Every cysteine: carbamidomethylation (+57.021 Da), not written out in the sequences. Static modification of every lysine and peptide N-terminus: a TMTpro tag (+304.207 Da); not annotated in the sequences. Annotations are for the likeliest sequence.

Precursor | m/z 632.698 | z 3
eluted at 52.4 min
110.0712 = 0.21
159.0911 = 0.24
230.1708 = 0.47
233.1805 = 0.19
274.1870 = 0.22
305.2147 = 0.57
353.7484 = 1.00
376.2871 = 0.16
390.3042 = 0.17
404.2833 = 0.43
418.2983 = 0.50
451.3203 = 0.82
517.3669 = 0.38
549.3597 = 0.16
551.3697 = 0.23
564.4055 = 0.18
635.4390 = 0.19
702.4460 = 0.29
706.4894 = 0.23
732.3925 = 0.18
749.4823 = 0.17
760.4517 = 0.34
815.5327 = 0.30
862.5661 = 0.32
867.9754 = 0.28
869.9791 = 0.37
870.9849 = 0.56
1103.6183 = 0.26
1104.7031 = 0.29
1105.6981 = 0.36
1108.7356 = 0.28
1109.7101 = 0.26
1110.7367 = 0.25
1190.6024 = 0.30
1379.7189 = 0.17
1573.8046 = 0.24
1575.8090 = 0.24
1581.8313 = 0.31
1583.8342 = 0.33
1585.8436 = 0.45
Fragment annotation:
* 451.3203 = y_1+
* 706.4894 = y_3+
* 353.7484 = y_3++
* 1379.7189 = y_8+
* 418.2983 = b_1+
* 517.3669 = b_2+
* 760.4517 = b_4+
* 1190.6024 = b_7+
* 390.3042 = a_1+
* 159.0911 = imm(W)
* 305.2147 = intact tag
Putative peptide: IVNEWEDVRK
P(correct): 0.99
Monoisotopic mass: 1895.0762 Da
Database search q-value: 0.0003
Source protein: Ecotropic viral integration site 5 protein homolog (EVI5, O60447)
Position in protein: 141-150
Order not shown by the fragments: N3-E4, W5-D7, V8-R9

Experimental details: Material from Homo sapiens was analysed. Sample conditions: material: cells. Digestion was done with trypsin. Fragmentation | HCD.